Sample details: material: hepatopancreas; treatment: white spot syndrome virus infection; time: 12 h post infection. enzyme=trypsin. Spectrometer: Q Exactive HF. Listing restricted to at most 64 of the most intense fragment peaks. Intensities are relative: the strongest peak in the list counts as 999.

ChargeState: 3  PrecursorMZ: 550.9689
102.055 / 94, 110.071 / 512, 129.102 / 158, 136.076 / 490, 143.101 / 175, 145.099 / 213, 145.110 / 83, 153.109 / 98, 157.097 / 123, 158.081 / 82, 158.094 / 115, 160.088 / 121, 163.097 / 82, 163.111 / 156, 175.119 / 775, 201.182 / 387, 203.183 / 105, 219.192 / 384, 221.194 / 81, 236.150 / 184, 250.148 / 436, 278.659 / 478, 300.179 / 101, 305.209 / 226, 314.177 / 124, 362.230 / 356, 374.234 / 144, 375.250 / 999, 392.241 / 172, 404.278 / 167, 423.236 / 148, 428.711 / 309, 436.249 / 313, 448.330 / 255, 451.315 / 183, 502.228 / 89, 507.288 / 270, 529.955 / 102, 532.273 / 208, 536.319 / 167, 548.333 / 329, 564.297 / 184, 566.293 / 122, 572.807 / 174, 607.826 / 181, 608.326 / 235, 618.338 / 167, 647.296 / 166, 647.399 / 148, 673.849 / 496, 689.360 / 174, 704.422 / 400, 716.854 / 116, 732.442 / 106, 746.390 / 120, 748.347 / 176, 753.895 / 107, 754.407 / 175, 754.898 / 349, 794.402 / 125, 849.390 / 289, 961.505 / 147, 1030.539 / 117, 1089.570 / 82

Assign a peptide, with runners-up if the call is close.
- (itraq8)-MAPPRVEEYVR (confidence 0.99)

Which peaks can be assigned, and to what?
175.12 -> y1, 136.08 -> immonium Y, 436.25 -> b1, 507.29 -> b2, 608.33 -> y10 2+, 305.21 -> cleaved tag, 564.30 -> y9-NH3 2+, 607.83 -> b8 2+, 689.36 -> b9 2+, 572.81 -> y9 2+, 794.40 -> y6, 566.29 -> y4, 1030.54 -> y8-NH3, 158.09 -> y1-NH3, 102.06 -> immonium E

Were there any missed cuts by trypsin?
Count: 1. Location: after R5.